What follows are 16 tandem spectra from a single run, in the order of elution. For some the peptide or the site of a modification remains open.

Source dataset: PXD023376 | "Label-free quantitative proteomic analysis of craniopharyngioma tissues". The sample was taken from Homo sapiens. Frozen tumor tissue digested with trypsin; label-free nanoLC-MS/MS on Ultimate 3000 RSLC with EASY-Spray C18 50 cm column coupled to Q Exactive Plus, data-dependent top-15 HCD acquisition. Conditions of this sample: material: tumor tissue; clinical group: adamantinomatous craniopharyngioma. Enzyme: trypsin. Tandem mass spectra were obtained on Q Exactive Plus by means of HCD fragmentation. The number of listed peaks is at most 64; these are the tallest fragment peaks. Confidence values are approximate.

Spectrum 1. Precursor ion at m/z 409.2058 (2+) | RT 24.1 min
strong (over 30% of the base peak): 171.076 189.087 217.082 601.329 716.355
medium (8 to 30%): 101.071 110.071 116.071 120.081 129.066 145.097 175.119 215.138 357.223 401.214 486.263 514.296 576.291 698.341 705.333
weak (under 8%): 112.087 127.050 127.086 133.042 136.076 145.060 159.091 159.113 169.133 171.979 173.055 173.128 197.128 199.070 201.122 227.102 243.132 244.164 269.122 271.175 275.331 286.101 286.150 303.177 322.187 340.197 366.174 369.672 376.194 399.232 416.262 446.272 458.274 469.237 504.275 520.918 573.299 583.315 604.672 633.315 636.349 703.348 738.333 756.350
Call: TDSLREP - almost certain
Chemical formula: C33H56N10O14 | Matched intensity: 54%
Assignments: 112.09 imm R-17 | 116.07 y1 | 173.13 SL-28 internal | 189.09 a2 | 199.07 b2-18 | 201.12 SL internal | 217.08 b2 | 227.10 y2-18 | 286.10 b3-18 | 286.15 RE internal | 357.22 SLR internal | 399.23 LRE internal | 401.21 y3 | 486.26 SLRE internal | 514.30 y4 | 573.30 b5 | 583.32 y5-18 | 601.33 y5 | 698.34 y6-18 | 716.36 y6

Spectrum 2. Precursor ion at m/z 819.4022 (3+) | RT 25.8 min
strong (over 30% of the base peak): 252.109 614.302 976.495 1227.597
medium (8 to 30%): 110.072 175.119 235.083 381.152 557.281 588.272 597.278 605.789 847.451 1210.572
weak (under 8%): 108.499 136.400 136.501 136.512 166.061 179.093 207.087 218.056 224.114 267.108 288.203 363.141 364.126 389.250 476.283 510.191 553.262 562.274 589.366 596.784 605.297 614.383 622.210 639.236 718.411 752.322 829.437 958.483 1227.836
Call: unassigned

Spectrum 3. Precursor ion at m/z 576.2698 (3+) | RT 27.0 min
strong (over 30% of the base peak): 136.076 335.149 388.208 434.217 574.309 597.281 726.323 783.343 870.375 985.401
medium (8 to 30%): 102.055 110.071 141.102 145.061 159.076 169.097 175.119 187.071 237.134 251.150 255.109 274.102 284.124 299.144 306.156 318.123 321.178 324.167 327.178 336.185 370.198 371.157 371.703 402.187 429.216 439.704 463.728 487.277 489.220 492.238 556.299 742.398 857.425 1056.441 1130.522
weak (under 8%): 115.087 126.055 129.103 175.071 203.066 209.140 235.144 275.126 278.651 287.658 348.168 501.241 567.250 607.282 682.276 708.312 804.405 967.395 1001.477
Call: LHHVSPADSGEYVC(cam)R - almost certain
Chemical formula: C73H111N23O24S | Matched intensity: 89%
Assignments: 102.06 imm E | 110.07 imm H | 136.08 imm Y | 141.10 PA-28 internal | 145.06 SG internal | 159.08 AD-28 internal | 169.10 PA internal | 175.07 DS-28 internal | 175.12 y1 | 187.07 AD internal | 203.07 DS internal | 209.14 HV-28 internal | 237.13 HV internal | 251.15 b2 | 274.10 ADS internal | 275.13 HH internal | 278.65 b5-18(2+) | 284.12 PAD internal | 287.66 b5(2+) | 299.14 y4(2+) | 306.16 HVS-18 internal | 318.12 y2-17 | 324.17 HVS internal | 327.18 b6-18(2+) | 335.15 y2 | 336.19 b6(2+) | 370.20 b3-18 | 371.16 SPAD internal | 371.70 b7(2+) | 388.21 b3 | 429.22 b8(2+) | 434.22 y3 | 463.73 b9-18(2+) | 487.28 b4 | 492.24 b10-18(2+) | 501.24 b10(2+) | 556.30 b5-18 | 574.31 b5 | 597.28 y4 | 708.31 y5-18 | 726.32 y5 | 742.40 b7 | 783.34 y6 | 857.43 b8 | 870.38 y7 | 967.40 y8-18 | 985.40 y8 | 1001.48 b10 | 1056.44 y9 | 1130.52 b11

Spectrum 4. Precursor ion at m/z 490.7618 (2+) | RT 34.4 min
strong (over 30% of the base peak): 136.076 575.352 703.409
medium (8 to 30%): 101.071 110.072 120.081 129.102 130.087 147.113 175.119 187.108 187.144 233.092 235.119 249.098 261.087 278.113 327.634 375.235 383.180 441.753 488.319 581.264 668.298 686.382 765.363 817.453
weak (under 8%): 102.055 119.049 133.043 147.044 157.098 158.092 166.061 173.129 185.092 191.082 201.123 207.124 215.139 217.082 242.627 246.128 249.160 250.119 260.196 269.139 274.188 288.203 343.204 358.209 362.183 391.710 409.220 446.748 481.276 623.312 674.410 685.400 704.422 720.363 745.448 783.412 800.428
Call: YNQSISLR - almost certain
Chemical formula: C42H69N13O14 | Matched intensity: 48%
Assignments: 101.07 imm Q | 136.08 imm Y | 158.09 y1-17 | 173.13 SI-28 internal | 175.12 y1 | 201.12 SI internal | 250.12 a2 | 261.09 b2-17 | 278.11 b2 | 288.20 y2 | 343.20 y6-18(2+) | 358.21 y3-17 | 375.24 y3 | 488.32 y4 | 575.35 y5 | 685.40 y6-18 | 686.38 y6-17 | 703.41 y6 | 800.43 y7-17 | 817.45 y7

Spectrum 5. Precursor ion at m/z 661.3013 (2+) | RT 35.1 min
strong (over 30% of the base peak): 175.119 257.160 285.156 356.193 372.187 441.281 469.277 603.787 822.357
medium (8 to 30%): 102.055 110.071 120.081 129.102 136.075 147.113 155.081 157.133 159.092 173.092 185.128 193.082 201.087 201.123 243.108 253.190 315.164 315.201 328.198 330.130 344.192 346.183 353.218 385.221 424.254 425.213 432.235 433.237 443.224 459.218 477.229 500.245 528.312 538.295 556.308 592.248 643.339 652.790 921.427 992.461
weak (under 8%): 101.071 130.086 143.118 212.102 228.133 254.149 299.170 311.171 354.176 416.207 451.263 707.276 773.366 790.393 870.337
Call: AEEAMQEASDLK - highly likely
Chemical formula: C53H88N14O23S | Matched intensity: 14%
Assignments: 101.07 imm Q | 102.06 imm E | 129.10 y1-18 | 130.09 y1-17 | 147.11 y1 | 173.09 a2 | 201.09 b2 | 330.13 b3 | 652.79 parent-17(2+) | 773.37 y7-17 | 790.39 y7 | 921.43 y8 | 992.46 y9

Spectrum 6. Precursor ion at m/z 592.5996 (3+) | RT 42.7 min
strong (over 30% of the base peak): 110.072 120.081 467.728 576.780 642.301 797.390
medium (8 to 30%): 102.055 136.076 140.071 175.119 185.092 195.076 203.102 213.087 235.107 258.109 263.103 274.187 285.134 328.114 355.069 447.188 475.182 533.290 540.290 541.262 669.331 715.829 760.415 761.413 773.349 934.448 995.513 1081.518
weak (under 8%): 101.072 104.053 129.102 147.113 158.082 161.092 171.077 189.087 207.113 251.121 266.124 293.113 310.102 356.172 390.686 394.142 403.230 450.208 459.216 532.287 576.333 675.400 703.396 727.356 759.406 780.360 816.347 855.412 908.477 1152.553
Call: ETDFMAFHQEHEVR - almost certain
Chemical formula: C77H110N22O25S | Matched intensity: 68%
Assignments: 101.07 imm Q | 102.06 a1 | 104.05 imm M | 110.07 imm H | 120.08 imm F | 175.12 y1 | 203.10 a2 | 213.09 b2-18 | 235.11 DF-28 internal | 258.11 QE internal | 263.10 DF internal | 266.12 HQ internal | 274.19 y2 | 285.13 FH internal | 328.11 b3-18 | 356.17 AFH internal | 390.69 y6-17(2+) | 394.14 DFM internal | 403.23 y3 | 459.22 y7-17(2+) | 467.73 y7(2+) | 475.18 b4-18 | 540.29 y4 | 541.26 y8(2+) | 576.78 y9(2+) | 642.30 y10(2+) | 669.33 y5 | 715.83 y11(2+) | 773.35 y12(2+) | 780.36 y6-17 | 797.39 y6 | 934.45 y7 | 1081.52 y8 | 1152.55 y9

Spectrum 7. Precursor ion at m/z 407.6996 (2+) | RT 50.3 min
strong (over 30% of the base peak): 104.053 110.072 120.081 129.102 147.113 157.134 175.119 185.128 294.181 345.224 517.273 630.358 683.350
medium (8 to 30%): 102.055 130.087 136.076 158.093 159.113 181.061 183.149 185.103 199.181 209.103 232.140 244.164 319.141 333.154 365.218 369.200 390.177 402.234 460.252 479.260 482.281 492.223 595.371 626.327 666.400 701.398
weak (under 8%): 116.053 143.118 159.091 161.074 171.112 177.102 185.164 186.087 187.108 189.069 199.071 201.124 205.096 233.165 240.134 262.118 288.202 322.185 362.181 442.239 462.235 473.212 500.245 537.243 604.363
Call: MGFNAFK - almost certain
Chemical formula: C38H55N9O9S | Matched intensity: 42%
Assignments: 104.05 imm M | 120.08 imm F | 129.10 y1-18 | 130.09 y1-17 | 147.11 y1 | 161.07 a2 | 189.07 b2 | 240.13 y4(2+) | 294.18 y2 | 319.14 GFN internal | 333.15 FNA internal | 365.22 y3 | 390.18 GFNA internal | 462.24 y4-17 | 479.26 y4 | 626.33 y5 | 683.35 y6

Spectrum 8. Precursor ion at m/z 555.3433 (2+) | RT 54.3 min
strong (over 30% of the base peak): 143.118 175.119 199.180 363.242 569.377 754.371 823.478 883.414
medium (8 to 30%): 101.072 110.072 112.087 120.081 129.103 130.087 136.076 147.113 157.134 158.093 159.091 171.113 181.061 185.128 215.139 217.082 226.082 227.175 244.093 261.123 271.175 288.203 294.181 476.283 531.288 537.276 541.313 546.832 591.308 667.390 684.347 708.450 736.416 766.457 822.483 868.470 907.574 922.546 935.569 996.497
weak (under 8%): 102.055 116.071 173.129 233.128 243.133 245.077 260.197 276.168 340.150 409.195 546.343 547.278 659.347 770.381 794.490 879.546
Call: GLVDRPLALR - almost certain
Chemical formula: C49H88N16O13 | Matched intensity: 47%
Assignments: 112.09 imm R-17 | 143.12 a2 | 157.13 LA-28 internal | 158.09 y1-17 | 171.11 b2 | 175.12 y1 | 185.13 LA internal | 271.18 y2-17 | 288.20 y2 | 363.24 y6(2+) | 541.31 b5 | 546.34 parent-18(2+) | 546.83 parent-17(2+) | 569.38 y5 | 708.45 y6-17 | 794.49 a8 | 822.48 b8 | 823.48 y7-17 | 907.57 a9 | 922.55 y8-17 | 935.57 b9

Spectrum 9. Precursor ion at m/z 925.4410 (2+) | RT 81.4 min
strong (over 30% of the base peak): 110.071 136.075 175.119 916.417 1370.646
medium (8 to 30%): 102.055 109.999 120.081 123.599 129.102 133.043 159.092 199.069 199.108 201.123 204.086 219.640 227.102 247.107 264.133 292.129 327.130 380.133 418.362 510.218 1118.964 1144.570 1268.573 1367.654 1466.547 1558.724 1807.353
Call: not identified

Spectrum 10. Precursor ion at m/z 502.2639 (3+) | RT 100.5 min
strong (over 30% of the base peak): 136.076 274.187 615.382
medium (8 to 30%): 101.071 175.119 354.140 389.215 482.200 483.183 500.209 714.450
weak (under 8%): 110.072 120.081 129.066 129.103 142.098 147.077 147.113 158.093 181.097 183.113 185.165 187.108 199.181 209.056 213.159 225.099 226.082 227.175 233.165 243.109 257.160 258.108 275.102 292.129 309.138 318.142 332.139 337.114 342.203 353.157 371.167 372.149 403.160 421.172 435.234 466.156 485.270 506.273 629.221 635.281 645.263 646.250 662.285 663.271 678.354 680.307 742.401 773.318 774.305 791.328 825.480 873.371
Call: QNQEYQVLLDVR - almost certain
Chemical formula: C65H105N19O22 | Matched intensity: 86%
Assignments: 101.07 a1 | 136.08 imm Y | 158.09 y1-17 | 175.12 y1 | 185.17 VL-28 internal | 199.18 LL-28 internal | 213.16 VL internal | 225.10 b2-18 | 226.08 b2-17 | 227.18 LL internal | 243.11 b2 | 257.16 y2-17 | 258.11 QE internal | 274.19 y2 | 292.13 YQ internal | 342.20 LLD internal | 353.16 b3-18 | 354.14 b3-17 | 371.17 b3 | 372.15 NQE internal | 389.22 y3 | 403.16 QEY-18 internal | 421.17 QEY internal | 482.20 b4-18 | 483.18 b4-17 | 485.27 y4-17 | 500.21 b4 | 615.38 y5 | 635.28 a5 | 645.26 b5-18 | 646.25 b5-17 | 663.27 b5 | 714.45 y6 | 773.32 b6-18 | 774.31 b6-17 | 791.33 b6 | 825.48 y7-17 | 873.37 b7-17

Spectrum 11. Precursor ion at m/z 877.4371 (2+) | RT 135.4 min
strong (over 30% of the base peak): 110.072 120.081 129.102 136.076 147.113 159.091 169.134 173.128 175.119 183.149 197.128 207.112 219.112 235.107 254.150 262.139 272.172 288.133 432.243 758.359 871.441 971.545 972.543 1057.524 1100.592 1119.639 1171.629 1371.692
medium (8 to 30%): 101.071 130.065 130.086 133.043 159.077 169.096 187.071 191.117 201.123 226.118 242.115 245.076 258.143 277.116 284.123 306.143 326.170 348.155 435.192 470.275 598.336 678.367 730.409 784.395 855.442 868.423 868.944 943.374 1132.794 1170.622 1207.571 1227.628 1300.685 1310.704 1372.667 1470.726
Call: no confident match

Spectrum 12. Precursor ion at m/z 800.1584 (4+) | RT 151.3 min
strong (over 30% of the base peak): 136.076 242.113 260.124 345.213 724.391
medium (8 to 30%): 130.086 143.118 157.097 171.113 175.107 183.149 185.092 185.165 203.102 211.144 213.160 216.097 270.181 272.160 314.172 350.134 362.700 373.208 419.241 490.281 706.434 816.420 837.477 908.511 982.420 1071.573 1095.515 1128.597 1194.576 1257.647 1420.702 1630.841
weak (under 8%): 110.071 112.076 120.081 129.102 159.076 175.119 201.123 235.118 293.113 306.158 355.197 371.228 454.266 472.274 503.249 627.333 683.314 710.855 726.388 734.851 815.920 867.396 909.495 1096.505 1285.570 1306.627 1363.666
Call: none found

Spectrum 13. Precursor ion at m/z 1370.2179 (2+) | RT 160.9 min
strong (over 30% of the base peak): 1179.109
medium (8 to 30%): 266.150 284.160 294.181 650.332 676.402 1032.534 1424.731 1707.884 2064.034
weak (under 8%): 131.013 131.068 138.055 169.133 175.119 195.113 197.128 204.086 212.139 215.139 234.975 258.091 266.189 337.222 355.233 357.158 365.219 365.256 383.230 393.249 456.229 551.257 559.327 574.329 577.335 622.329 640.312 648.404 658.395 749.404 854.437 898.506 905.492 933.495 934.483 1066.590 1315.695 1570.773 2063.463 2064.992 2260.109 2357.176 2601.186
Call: VPSVPPVPC(cam)VPSVPC(cam)TPAPQVGTQIR - highly likely
Chemical formula: C121H199N33O35S2 | Matched intensity: 89%
Assignments: 169.13 a2 | 175.12 y1 | 195.11 PP internal | 197.13 b2 | 258.09 PC(cam) internal | 266.15 b3-18 | 284.16 b3 | 294.18 VPP internal | 355.23 a4 | 357.16 VPC(cam) internal | 365.22 b4-18 | 383.23 b4 | 393.25 VPPV internal | 456.23 VPC(cam)V internal | 559.33 b6-18 | 574.33 y5 | 577.34 b6 | 640.31 PC(cam)VPSV internal | 648.40 a7 | 650.33 PPVPC(cam)V internal | 658.40 b7-18 | 676.40 b7 | 854.44 y16(2+) | 898.51 y8 | 905.49 a9 | 933.50 b9 | 1032.53 y19(2+) | 1066.59 y10 | 1179.11 y22(2+) | 1315.70 b13 | 1424.73 y13 | 1707.88 y16 | 2064.03 y19 | 2357.18 y22

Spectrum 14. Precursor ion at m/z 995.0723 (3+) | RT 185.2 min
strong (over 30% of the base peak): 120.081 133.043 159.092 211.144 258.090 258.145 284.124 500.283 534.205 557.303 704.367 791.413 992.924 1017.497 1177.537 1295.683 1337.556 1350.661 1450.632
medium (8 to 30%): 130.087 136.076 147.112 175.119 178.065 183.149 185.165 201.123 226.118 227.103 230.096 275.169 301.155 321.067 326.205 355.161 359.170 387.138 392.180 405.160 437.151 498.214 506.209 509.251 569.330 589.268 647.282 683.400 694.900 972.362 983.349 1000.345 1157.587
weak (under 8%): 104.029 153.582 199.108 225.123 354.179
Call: C(cam)GSTC(cam)TFWPC(cam)FELC(cam)C(cam)PESFGPQQK - highly likely
Chemical formula: C128H183N33O40S5 | Matched intensity: 61%
Assignments: 120.08 imm F | 130.09 y1-17 | 133.04 a1 | 147.11 y1 | 159.09 imm W | 199.11 PE-28 internal | 226.12 PQ internal | 227.10 PE internal | 230.10 PC(cam)-28 internal | 258.09 PC(cam) internal | 258.15 y2-17 | 275.17 y2 | 321.07 C(cam)C(cam) internal | 354.18 PQQ internal | 405.16 PC(cam)F internal | 437.15 C(cam)FE internal | 500.28 y4 | 509.25 y9(2+) | 557.30 y5 | 589.27 y10(2+) | 647.28 PC(cam)FEL internal | 704.37 y6 | 791.41 y7 | 972.36 a8 | 1000.35 b8 | 1017.50 y9 | 1177.54 y10 | 1337.56 y11 | 1450.63 y12

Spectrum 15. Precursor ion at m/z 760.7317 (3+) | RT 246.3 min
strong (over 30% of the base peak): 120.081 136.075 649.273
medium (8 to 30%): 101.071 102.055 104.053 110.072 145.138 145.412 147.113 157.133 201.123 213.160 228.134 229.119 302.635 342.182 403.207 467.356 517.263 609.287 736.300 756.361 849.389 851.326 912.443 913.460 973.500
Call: unidentified

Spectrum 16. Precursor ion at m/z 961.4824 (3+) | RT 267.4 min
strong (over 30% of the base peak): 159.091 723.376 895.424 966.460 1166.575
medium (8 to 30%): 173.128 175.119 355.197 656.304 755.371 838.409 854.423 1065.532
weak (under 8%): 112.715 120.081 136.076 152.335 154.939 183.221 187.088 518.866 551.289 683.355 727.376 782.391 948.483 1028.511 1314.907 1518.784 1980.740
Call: unknown